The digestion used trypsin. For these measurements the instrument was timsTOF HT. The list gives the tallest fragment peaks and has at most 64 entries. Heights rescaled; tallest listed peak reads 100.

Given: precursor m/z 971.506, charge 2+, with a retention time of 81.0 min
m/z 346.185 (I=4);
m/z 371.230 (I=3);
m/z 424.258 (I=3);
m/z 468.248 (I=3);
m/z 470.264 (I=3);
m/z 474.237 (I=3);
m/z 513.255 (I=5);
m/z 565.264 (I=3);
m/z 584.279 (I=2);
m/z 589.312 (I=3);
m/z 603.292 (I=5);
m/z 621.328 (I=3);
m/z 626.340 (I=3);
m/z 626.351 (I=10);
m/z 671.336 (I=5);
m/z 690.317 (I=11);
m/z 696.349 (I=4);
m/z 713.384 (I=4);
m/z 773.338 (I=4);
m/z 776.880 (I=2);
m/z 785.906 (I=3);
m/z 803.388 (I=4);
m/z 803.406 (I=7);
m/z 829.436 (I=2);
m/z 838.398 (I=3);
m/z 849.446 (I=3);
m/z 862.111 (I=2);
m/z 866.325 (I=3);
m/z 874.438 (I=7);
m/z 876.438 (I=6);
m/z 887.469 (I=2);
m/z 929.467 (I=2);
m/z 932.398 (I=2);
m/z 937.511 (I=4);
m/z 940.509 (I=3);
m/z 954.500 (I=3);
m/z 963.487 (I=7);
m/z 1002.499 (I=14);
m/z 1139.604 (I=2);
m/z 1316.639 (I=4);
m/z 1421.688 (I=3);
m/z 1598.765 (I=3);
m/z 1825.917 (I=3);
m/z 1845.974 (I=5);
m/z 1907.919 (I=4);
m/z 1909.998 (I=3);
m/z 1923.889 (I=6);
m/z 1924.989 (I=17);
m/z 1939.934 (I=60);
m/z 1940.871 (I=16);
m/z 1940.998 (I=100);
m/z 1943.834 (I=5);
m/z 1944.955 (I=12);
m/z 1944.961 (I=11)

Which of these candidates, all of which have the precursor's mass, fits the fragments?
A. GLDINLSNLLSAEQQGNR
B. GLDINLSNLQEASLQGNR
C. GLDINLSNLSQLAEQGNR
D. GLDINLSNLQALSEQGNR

Candidate D, GLDINLSNLQALSEQGNR.

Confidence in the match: 99%
Marked peaks:
346.185,y3 +GNR
474.237,y4 +Q
603.292,y5 +E
690.317,y6 +S
803.406,y7 +L
874.438,y8 +A
1002.499,y9 +Q
1316.639,y12 +SNL
626.351,b6
713.384,b7 +S
940.509,b9 +NL
1139.604,b11 +QA
696.349,b7-NH3